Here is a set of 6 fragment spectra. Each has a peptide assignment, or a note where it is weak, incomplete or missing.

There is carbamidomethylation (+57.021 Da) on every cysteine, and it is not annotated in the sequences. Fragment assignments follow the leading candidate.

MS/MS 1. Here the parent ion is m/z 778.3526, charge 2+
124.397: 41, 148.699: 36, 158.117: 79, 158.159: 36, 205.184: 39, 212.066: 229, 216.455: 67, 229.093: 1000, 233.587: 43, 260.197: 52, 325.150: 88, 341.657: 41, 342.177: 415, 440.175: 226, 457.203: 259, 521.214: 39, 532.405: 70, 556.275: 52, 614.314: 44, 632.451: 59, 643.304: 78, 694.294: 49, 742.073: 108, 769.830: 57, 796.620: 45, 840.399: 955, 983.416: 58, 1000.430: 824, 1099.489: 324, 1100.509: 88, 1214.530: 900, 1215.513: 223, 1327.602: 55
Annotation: y_2 +LK at 260.197, y_5 +CGH at 614.314, y_7 +PE at 840.399, y_8 +C at 1000.430, y_9 +V at 1099.489, y_10 +D at 1214.530, y_11 +I at 1327.602, b_2 +NN at 229.093, b_3 +I at 342.177, b_4 +D at 457.203, b_5 +V at 556.275, y_8-NH3 at 983.416, b_2-NH3 at 212.066, b_3-NH3 at 325.150, b_4-NH3 at 440.175, parent-NH3^2 at 769.830, internal PECGHL at 694.294
Potential peptides:
1) NNIDVCPECGHLK (confidence 0.99)
Theoretical neutral mass: 1554.6919 Da; Bonds covered: 7 of 12; Stretches of unproven order: P7-E8, C9-H11, L12-K13

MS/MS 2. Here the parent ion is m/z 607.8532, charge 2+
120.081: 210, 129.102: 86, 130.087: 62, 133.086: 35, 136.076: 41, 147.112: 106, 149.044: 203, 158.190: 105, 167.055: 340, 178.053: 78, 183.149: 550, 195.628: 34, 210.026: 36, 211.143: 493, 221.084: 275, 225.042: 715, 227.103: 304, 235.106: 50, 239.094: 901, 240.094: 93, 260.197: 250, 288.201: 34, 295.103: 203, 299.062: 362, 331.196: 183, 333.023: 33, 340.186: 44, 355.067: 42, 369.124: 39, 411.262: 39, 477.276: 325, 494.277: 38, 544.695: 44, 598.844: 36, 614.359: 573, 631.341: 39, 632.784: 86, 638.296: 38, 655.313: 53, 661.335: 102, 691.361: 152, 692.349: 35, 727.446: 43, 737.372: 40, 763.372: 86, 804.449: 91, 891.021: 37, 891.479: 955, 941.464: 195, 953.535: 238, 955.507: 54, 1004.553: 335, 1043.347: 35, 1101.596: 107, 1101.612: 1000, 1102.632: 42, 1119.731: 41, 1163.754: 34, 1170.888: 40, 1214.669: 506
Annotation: y_1 +K at 147.112, y_2 +L at 260.197, y_6 at 691.361, y_7 +L at 804.449, y_8 +S at 891.479, y_9 +I at 1004.553, y_10 +P at 1101.612, b_2 +LP at 211.143, b_4 +IS at 411.262, b_9 at 955.507, y_1-H2O at 129.102, y_1-NH3 at 130.087, y_9-NH3^2 at 494.277, a_2 at 183.149, parent-H2O^2 at 598.844
Potential peptides:
1) LPISLTNTDLK (confidence 0.99)
Theoretical neutral mass: 1213.6918 Da; Bonds covered: 7 of 10; Stretches of unproven order: T6-D9

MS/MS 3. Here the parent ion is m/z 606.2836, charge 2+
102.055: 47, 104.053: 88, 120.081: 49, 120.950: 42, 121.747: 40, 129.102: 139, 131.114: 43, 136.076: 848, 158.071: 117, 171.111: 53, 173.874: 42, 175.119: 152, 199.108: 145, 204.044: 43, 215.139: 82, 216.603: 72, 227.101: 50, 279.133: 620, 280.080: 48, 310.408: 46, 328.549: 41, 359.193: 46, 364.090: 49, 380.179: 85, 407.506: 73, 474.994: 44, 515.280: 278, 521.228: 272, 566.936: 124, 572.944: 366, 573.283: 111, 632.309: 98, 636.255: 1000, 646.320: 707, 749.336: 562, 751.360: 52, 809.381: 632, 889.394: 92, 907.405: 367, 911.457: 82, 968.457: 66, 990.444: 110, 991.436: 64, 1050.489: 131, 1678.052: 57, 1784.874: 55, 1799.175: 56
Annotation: b_2 +TL at 215.139, b_5 +NCM(ox) at 636.255, b_6 +I at 749.336, y_1-H2O at 129.102, Imm-M at 104.053
Potential peptides:
1) TLNCM(ox)IGQMK (confidence 0.45)
2) TLNCMIGQM(ox)K (confidence 0.30)
The site of the modification is ambiguous.

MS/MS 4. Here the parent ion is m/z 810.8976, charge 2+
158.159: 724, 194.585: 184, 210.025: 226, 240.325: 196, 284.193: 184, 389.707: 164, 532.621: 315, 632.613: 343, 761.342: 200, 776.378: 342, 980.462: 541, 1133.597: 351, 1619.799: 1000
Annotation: y_7 at 776.378, y_9 +GF at 980.462, b_3 +GLL at 284.193
Potential peptides:
1) GLLDQNGFTADDINK (confidence 0.60)

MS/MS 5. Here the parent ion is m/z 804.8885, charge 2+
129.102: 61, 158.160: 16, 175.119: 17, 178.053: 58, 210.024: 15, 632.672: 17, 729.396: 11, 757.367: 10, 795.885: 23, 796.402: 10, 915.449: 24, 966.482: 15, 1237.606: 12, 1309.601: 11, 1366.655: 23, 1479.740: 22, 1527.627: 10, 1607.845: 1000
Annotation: y_1 +R at 175.119, y_12 at 1309.601, y_13 +G at 1366.655, y_14 +L at 1479.740, b_9 at 915.449, parent-H2O^2 at 795.885
Potential peptides:
1) ELGFVQPSGVTDGM(ox)R (confidence 0.90)
Theoretical neutral mass: 1607.7614 Da; Bonds covered: 5 of 14; Stretches of unproven order: F4-G9, V10-M14

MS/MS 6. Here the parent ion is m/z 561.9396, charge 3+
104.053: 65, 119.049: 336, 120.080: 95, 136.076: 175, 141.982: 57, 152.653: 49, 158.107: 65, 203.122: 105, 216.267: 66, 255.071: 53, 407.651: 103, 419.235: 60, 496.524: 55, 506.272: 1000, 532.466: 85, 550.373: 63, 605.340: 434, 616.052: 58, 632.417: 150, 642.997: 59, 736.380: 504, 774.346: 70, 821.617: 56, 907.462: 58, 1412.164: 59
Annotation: y_3 +FPR at 419.235, y_4 +S at 506.272, y_5 +V at 605.340, y_6 +M at 736.380, b_7-H2O at 774.346, Imm-M at 104.053, Imm-F at 120.080, Imm-Y at 136.076
Potential peptides:
1) EIAEEYGGVMVSFPR (confidence 0.90)
Theoretical neutral mass: 1682.7974 Da; Bonds covered: 4 of 14; Stretches of unproven order: E1-V9, F13-R15

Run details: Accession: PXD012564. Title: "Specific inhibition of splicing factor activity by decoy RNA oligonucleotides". Organism: Homo sapiens. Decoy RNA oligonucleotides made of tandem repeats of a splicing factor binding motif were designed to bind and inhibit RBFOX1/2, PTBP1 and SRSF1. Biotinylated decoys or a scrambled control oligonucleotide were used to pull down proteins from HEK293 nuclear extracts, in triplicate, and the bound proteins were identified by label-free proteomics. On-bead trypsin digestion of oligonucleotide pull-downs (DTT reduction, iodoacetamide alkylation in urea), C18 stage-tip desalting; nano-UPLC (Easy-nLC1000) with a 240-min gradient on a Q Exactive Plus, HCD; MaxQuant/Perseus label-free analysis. Digest: trypsin. Peaks come from MaxQuant's processed lists, in which most multiply charged fragments are given as 1+.